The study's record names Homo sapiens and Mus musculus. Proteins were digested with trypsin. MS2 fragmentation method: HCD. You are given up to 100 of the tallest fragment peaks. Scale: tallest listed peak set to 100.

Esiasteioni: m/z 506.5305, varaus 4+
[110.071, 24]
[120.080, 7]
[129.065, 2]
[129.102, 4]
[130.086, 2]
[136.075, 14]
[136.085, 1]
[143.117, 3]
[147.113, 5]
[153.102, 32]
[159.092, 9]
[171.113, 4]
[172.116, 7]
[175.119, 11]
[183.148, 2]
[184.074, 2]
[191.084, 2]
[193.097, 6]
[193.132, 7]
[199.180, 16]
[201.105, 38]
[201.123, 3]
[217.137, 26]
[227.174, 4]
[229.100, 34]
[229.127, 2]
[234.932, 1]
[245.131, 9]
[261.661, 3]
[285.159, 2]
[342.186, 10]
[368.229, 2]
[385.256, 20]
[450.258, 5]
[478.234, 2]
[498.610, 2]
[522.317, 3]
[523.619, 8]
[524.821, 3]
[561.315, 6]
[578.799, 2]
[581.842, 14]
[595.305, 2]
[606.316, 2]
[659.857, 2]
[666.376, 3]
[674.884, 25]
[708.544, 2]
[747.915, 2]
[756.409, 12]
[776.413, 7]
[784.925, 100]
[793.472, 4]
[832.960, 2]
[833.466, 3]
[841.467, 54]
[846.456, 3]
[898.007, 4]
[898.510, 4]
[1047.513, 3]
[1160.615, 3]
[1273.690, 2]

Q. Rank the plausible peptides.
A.
1) PMILGYWNVRGLTHPIR | 99%

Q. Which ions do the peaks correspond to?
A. {"y1": 175.119, "y3": 385.256, "y3²⁺": 193.132, "y4": 522.317, "y4²⁺": 261.661, "y7": 793.472, "y9²⁺": 524.821, "y10²⁺": 581.842, "y11²⁺": 674.884, "y11³⁺": 450.258, "y12²⁺": 756.409, "y13²⁺": 784.925, "y13³⁺": 523.619, "y14²⁺": 841.467, "y14³⁺": 561.315, "y15²⁺": 898.007, "b2": 229.100, "b3": 342.186, "y3-NH3": 368.229, "y11-NH3²⁺": 666.376, "y13-NH3²⁺": 776.413, "y14-NH3²⁺": 832.960, "a2": 201.105, "internal LG-CO": 143.117, "internal LG": 171.113, "internal IL-CO": 199.180, "internal MI-CO": 217.137, "internal IL": 227.174, "internal MI": 245.131, "H immonium": 110.071, "Y immonium": 136.075, "W immonium": 159.092, "y14-NH3²⁺ 13C": 833.466, "y15²⁺ 13C": 898.510}

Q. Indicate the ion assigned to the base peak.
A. m/z 784.925 is due to y13²⁺, that is, the last 13 residues (GYWNVRGLTHPIR), charge 2+.

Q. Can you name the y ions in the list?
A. y1, y3, y4, y7, y9, y10, y11, y12, y13, y14 and y15.

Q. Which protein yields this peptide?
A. Glutathione S-transferase Mu 1 (Gstm1, P10649, Mus musculus), residues 2 to 18.